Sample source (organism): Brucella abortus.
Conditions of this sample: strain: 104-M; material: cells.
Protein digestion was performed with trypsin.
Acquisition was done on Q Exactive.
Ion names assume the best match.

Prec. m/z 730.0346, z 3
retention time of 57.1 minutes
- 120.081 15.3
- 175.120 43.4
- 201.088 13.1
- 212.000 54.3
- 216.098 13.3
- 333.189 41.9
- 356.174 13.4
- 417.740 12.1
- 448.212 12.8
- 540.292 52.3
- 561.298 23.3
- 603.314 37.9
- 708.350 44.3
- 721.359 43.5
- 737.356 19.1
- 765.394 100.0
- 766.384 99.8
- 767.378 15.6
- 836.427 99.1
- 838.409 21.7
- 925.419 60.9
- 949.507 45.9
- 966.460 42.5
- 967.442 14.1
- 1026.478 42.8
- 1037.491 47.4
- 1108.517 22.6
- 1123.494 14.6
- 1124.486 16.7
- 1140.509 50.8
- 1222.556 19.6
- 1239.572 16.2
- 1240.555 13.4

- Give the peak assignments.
  y_1 +R 175.12, y_3 +SA 333.19, y_4 +D 448.21, y_5 +L 561.30, y_7 +GF 765.39, y_8 +C[Carbamidomethyl] 925.42, y_9 +T 1026.48, y_10 +N 1140.51, y_11 +V 1239.57, b_7 737.36, b_8 +V 836.43, b_9 +I 949.51, y_4-NH3 2+ 216.10, y_10-NH3 1123.49, y_11-NH3 1222.56, F immonium 120.08

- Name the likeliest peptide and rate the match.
  1. KHDGADLVIVNTC[Carbamidomethyl]GFLDSAR, probability 99%

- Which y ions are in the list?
  y1, y3, y4, y5, y7, y8, y9, y10 and y11.

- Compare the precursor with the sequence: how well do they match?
  Calculation gives m/z 730.0320, hence an error of +3.5 ppm.

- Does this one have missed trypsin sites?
  The peptide has 1, after K1.